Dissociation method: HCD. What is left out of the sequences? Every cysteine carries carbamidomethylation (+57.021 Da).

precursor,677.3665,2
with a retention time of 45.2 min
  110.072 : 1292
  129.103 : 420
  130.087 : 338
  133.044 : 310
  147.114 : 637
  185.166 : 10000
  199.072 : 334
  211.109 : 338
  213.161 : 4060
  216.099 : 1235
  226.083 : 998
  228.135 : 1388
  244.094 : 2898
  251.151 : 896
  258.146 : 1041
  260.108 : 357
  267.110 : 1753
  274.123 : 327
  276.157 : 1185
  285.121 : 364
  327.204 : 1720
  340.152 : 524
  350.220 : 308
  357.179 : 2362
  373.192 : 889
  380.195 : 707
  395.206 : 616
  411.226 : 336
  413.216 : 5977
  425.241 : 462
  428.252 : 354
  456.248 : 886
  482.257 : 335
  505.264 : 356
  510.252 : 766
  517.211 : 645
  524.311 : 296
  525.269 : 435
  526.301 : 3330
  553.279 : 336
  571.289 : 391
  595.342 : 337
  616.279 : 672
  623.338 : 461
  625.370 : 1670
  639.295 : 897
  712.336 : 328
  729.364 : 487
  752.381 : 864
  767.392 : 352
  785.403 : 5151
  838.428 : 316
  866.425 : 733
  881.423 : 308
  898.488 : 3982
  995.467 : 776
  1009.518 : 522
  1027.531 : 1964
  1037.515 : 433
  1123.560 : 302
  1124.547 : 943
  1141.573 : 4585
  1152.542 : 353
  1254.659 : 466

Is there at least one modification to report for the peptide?
Yes (deamidation on Q4).

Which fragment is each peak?
Imm-H 110.072, y1-H2O 129.103, y1-NH3 130.087, Imm-C(cam) 133.044, y1 147.114, a2 185.166, b2 213.161, NQ[Deamidated]-CO internal 216.099, LN internal 228.135, NQ[Deamidated] internal 244.094, LH internal 251.151, y2-H2O 258.146, CV internal 260.108, HE internal 267.110, LC internal 274.123, y2 276.157, b3 327.204, VLH internal 350.220, LNQ[Deamidated] internal 357.179, LCV internal 373.192, LHE internal 380.195, y3-H2O 395.206, y3 413.216, a4 428.252, b4 456.248, y8-H2O²⁺ 505.264, CVLH internal 510.252, NQ[Deamidated]LC internal 517.211, y4 526.301, y9²⁺ 571.289, y5 625.370, b6-NH3 712.336, b6 729.364, y6-H2O 767.392, y6 785.403, y7 898.488, y8-H2O 1009.518, y8 1027.531, y9-H2O 1123.560, y9-NH3 1124.547, y9 1141.573, y10 1254.659

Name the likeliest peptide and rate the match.
VLNQ[Deamidated]LCVLHEK [99%]

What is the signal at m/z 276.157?
It is y2 at m/z 276.157: the last 2 residues (EK), charge 1+.

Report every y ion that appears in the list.
y1, y2, y3, y4, y5, y6, y7, y8, y9 and y10.

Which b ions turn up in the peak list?
b2, b3, b4 and b6.

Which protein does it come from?
Albumin (ALB, P02768), residues 480 to 490.